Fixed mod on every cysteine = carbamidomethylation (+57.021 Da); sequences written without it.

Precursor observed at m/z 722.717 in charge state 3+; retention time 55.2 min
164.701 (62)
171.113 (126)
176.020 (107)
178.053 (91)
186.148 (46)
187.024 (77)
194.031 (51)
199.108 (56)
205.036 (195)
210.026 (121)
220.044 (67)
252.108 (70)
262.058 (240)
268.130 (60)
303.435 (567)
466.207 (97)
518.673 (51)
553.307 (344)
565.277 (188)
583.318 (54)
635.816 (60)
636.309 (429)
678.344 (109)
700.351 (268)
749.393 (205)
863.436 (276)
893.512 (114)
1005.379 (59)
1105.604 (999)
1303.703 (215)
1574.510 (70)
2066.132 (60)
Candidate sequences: {"NHDVVAINPTPDSNYKLLR": "probable, 90%"}
Share of listed intensity explained: 56%
Protein match: CAF17 C-terminal domain-containing protein (Dvir\GJ23197, B4M005)
Position in protein: 191-209
Residues the ladder does not order: N1-H2, D3-V4, P9-T10, P11-D12, S13-R19
Explained peaks: y7 = 893.512; y9 = 1105.604; y9 2+ = 553.307; y11 = 1303.703; b2 = 252.108; b4 = 466.207; b5 = 565.277; b6 = 636.309; b7 = 749.393; b8 = 863.436; internal VA = 171.113; internal PT = 199.108

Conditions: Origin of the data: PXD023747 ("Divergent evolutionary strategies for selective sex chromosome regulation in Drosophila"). The sample was taken from Drosophila virilis. The study asks how the dosage compensation complex selects X-chromosome binding sites in Drosophila virilis compared with D. melanogaster. FLAG-tagged virilis MSL2 was affinity-purified and its interacting proteins identified by label-free mass spectrometry against FLAG-only control pull-downs, with 4 biological replicates each. The sample: treatment: FLAG pull-down of MSL2vir-FLAG; extract: anti-FLAG affinity purification, on-bead tryptic digest. Peptides were generated by digestion with trypsin. Acquired on Q Exactive HF with HCD.